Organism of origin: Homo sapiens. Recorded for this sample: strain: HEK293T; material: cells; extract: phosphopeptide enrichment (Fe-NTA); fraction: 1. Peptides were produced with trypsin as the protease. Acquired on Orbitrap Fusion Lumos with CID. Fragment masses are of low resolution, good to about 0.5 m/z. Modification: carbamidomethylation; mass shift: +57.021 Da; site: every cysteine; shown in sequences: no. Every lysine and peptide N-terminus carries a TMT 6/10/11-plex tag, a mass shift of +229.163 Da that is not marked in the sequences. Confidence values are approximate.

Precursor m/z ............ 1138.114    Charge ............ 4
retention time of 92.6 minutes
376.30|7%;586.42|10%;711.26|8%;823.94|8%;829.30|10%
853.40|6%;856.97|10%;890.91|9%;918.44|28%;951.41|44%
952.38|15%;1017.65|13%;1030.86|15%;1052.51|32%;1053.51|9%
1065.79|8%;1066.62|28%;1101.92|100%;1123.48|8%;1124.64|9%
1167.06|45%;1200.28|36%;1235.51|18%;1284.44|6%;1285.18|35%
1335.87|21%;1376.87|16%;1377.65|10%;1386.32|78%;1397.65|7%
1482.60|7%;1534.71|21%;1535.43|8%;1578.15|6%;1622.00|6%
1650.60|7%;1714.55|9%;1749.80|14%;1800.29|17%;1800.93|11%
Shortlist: {"TKPLASVTNANTSSTQAAPVAVTTPTVSSGQATPTS(ph)PIK": "favoured, 80%", "TKPLASVTNANTSSTQAAPVAVTTPTVSSGQATPT(ph)SPIK": "outside chance, 10%"}
The site of the modification is ambiguous.
Observed mass: 4548.427 Da
Identified fragments, assuming the first:
376.30	y1
586.42	y3
829.30	b12++
853.40	y6-H3PO4
890.91	y15++
951.41	y6
952.38	y6 isotope
1030.86	b16++
1052.51	y7
1053.51	y7 isotope
1101.92	b18++
1123.48	y8
1235.51	b21++
1285.18	b22++
1376.87	b24-H2O++
1482.60	y12
1534.71	b27++
1578.15	b28++
1749.80	b32++
1800.29	b33++